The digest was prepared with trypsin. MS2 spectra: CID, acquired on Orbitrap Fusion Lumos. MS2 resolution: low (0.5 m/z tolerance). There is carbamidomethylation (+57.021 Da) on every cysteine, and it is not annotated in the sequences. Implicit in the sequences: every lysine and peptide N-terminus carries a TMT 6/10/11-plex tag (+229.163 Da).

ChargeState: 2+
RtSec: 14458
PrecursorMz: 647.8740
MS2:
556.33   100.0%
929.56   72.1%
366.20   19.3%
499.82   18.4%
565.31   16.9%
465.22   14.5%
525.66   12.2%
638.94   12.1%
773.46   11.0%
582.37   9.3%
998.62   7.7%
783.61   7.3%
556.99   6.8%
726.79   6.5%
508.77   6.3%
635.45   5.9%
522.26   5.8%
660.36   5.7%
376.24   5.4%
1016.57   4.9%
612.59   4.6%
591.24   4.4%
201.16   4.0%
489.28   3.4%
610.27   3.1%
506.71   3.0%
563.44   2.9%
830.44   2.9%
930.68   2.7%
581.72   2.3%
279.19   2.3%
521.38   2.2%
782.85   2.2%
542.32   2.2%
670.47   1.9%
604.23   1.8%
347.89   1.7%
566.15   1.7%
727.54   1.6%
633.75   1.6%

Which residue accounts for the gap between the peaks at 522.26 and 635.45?
Difference 113.19, in line with leucine or isoleucine (L/I) (residue mass 113.08).

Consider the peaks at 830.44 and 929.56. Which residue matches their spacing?
Gap of 99.12 observed, consistent with residue mass 99.07 for valine (V).

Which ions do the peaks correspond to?
y2 279.19; y3 366.20; y4 465.22; y5 522.26; y6 635.45; b4 660.36; b5 773.46; b6 830.44; b7 929.56; b8 1016.57; b8-H2O 998.62; parent-H2O++ 638.94; b7 iso1 930.68

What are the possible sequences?
ETSIIGVSLF (confidence 0.99)